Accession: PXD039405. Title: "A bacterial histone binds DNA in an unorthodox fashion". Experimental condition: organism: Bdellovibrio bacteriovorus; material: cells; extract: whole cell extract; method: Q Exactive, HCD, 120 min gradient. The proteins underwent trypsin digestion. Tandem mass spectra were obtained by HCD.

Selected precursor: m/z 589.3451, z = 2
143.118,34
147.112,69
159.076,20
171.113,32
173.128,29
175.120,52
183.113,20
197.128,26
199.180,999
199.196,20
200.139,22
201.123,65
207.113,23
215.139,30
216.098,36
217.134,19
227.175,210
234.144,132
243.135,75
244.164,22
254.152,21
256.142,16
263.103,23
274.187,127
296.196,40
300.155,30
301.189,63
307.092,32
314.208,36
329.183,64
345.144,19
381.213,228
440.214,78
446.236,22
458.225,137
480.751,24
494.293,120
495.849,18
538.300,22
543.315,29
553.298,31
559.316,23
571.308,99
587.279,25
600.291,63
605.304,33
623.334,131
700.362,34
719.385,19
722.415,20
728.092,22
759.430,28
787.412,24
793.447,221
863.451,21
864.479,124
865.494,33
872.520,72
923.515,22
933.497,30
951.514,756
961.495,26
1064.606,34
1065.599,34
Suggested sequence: LISAGIEIFSK (high)
Formula: C55H92N12O16
Calculated mass: 1176.6754 Da
Cleavages seen: 9 of 10
Protein: Putative transcriptional regulator (Bd3060, Q6MIT8)
Position in protein: 32-42
Neutral mass: 1176.676 Da
Annotation: y1+ +K 147.112, y2+ +S 234.144, y3+ +F 381.213, y4+ +I 494.293, y5+ +E 623.334, y7+ +GI 793.447, y8+ +A 864.479, y9+ +S 951.514, y10+ +I 1064.606, b2+ +LI 227.175, b3+ +S 314.208, y6-NH3+ 719.385, y9-H2O+ 933.497, b3-H2O+ 296.196, a2+ 199.180, int GI-CO 143.118, int SA 159.076, int GI 171.113, int IS-CO 173.128, int IS-H2O 183.113, int IS 201.123, int IE-CO 215.139, int SAG 216.098, int IE 243.135, int GIE 300.155, int ISAG 329.183